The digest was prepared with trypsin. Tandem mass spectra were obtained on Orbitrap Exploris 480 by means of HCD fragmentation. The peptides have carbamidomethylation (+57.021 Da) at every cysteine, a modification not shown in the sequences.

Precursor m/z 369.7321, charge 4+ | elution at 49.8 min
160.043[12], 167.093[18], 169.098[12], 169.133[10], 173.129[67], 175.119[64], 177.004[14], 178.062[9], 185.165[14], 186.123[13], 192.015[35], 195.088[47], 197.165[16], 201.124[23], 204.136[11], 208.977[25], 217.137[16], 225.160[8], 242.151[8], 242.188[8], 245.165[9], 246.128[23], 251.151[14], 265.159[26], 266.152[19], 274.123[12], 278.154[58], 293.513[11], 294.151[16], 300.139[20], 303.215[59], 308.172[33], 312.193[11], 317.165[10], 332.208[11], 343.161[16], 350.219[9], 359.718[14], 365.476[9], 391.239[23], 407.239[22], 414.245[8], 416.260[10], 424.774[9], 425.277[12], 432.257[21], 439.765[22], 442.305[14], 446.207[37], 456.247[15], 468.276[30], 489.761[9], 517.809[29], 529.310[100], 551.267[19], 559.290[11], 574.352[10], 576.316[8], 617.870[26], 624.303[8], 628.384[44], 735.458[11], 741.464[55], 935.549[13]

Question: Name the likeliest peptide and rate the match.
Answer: KLSIVGHLVPEKR
Assignment confidence: near certain, 99%

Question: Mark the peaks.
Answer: y1 175.119, y2 303.215, y3 432.257, y4 529.310, y4(2+) 265.159, y5 628.384, y6 741.464, y7(2+) 439.765, y7(3+) 293.513, y8 935.549, y8(2+) 468.276, y9(2+) 517.809, y10(2+) 574.352, y11(2+) 617.870, b2 242.188, b4 442.305, b7 735.458, b8(2+) 424.774, y3-H2O 414.245, b2-NH3 225.160, b3-NH3 312.193, b4-NH3 425.277, b7-NH3(2+) 359.718, b8-NH3(2+) 416.260, precursor-NH3(4+) 365.476, internal GH-CO 167.093, internal LS-CO 173.129, internal GH 195.088, internal LS 201.124, internal HL 251.151, internal GHL 308.172, internal HLV 350.219, internal IVGH 407.239

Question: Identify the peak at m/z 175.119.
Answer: That peak, m/z 175.119, is y1: the last residue (R), charge 1+.

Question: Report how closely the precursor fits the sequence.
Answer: Calculation gives m/z 369.7319, hence an error of +0.6 ppm.

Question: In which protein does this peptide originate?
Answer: Apolipophorins (A0A8R2AHC4), residues 2334 to 2346; number of other genes with the same peptide: 2.

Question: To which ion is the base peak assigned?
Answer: For m/z 529.310, the assignment is y4: the last 4 residues (PEKR), charge 1+.